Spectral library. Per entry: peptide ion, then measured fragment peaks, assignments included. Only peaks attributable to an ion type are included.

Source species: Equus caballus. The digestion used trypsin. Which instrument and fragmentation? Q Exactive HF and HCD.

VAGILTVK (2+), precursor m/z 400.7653
(129.102 : 30) y1-H2O
(130.087 : 13) y1-NH3
(143.118 : 100) a2
(147.113 : 28) y1
(171.113 : 46) b2
(228.134 : 10) b3
(242.150 : 15) int. AGI
(246.181 : 19) y2
(284.197 : 10) int. GIL
(347.229 : 34) y3
(385.247 : 13) int. GILT
(460.314 : 20) y4
(537.343 : 6) b6-H2O
(630.415 : 65) y6
(701.455 : 57) y7
Est. probability: 90%